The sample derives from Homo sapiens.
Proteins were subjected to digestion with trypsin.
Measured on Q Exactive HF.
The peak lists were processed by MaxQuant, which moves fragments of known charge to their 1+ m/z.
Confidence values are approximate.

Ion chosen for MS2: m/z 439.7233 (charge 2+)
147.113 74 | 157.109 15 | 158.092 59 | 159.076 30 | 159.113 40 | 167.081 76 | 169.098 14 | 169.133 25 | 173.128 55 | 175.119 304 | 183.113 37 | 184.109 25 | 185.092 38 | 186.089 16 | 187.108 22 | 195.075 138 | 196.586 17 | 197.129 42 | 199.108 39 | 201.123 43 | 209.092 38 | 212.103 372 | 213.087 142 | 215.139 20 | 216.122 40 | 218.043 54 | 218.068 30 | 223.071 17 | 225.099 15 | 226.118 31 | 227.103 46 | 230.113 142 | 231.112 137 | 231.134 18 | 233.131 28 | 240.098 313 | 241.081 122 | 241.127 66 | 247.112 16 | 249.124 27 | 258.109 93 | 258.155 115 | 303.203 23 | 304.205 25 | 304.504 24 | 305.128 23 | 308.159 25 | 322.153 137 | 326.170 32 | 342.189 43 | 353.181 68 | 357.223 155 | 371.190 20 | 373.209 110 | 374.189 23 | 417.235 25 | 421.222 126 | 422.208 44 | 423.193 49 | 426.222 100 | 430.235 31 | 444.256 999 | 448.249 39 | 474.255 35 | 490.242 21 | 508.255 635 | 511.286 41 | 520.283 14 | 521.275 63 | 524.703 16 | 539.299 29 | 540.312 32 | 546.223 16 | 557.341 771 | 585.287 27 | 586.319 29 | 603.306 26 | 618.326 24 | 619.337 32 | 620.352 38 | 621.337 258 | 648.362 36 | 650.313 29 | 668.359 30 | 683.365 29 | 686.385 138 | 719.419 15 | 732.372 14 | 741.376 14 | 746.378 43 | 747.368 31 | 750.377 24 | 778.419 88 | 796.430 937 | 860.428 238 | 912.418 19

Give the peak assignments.
175.119 is y(1) +R; 322.153 is y(2) +M(+15.99); 421.222 is y(3) +V; 508.255 is y(4) +S; 621.337 is y(5) +L; 258.109 is b(2) +EQ; 371.190 is b(3) +L; 157.109 is y(1)-H2O; 158.092 is y(1)-NH3; 258.155 is y(2)-CH4SO; 305.128 is y(2)-NH3; 357.223 is y(3)-CH4SO; 444.256 is y(4)-CH4SO; 490.242 is y(4)-H2O; 557.341 is y(5)-CH4SO; 732.372 is y(6)-NH3; 240.098 is b(2)-H2O; 241.081 is b(2)-NH3; 353.181 is b(3)-H2O; 230.113 is a(2)

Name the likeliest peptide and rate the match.
EQLSVM(+15.99)R
Certainty: very strong